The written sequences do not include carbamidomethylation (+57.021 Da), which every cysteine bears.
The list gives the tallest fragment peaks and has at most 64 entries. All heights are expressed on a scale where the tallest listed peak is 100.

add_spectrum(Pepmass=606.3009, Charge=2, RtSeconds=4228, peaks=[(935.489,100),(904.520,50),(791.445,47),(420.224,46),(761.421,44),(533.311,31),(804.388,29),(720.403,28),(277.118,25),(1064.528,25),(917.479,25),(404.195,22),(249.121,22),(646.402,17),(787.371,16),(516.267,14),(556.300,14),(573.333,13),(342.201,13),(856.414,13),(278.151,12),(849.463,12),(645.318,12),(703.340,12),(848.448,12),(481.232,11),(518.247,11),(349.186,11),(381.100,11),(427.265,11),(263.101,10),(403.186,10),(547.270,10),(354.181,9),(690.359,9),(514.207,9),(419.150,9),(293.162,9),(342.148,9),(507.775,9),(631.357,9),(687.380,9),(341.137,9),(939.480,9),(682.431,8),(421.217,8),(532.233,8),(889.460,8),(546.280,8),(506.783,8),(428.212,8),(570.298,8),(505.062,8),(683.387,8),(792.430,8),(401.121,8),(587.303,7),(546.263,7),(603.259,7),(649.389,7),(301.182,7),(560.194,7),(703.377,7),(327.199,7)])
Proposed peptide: FESSDIIAAMK
Posterior probability: 99%
Mods: none
Formula: C53H86N12O18S
Calculated monoisotopic mass: 1210.5904 Da
Intensity explained: 39%
Bond coverage: 9 of 10
Order taken from the database: M10-K11
Peak annotations: y9 at 935.489; y4 at 420.224; y7 at 761.421; y5 at 533.311; b2 at 277.118; y10 at 1064.528; y9-H2O at 917.479; a2 at 249.121; y6 at 646.402; int. DII at 342.201; y2 at 278.151; y8 at 848.448; y3 at 349.186

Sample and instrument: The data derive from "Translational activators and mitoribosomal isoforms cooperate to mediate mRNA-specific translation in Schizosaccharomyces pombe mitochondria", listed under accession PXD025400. Species sampled: Schizosaccharomyces pombe 927. Conditions of this sample: material: mitochondria; extract: anti-cMyc immunoprecipitate. Protein digestion was performed with trypsin. Measurements were performed with timsTOF Pro as the instrument.